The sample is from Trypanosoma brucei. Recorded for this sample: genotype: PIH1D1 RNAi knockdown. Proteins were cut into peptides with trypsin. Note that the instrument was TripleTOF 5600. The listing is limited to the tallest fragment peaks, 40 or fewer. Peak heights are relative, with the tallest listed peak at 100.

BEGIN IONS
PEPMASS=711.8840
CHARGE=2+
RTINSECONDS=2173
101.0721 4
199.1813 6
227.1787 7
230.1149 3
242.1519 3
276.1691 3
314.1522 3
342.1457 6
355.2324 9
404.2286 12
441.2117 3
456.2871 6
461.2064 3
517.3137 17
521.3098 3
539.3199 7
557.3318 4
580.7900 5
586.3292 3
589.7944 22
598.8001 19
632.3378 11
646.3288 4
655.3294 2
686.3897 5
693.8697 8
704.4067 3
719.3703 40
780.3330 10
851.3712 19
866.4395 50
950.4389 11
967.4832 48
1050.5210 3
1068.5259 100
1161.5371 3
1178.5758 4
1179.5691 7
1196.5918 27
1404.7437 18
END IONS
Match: LLQTTFSDLGATR
Estimated confidence: near certain, 99%
Molecular formula: C62H103N17O21 | Monoisotopic mass: 1421.7514 Da | Share of listed intensity explained: 84% | Bond coverage: 10 of 12 | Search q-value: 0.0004 | Organism: Trypanosoma brucei | Order taken from the database: G10-A11, T12-R13
Peak identities: 101.0721 (Q immonium) | 199.1813 (a2) | 227.1787 (b2) | 230.1149 (internal QT) | 242.1519 (internal LQ) | 276.1691 (y2) | 355.2324 (b3) | 404.2286 (y4) | 456.2871 (b4) | 517.3137 (y5) | 539.3199 (b5-H2O) | 557.3318 (b5) | 589.7944 (y11-H2O^2) | 598.8001 (y11^2) | 632.3378 (y6) | 646.3288 (y12-H2O^2) | 655.3294 (y12^2) | 686.3897 (b6-H2O) | 704.4067 (b6) | 719.3703 (y7) | 866.4395 (y8) | 950.4389 (y9-NH3) | 967.4832 (y9) | 1050.5210 (y10-H2O) | 1068.5259 (y10) | 1178.5758 (y11-H2O) | 1179.5691 (y11-NH3) | 1196.5918 (y11)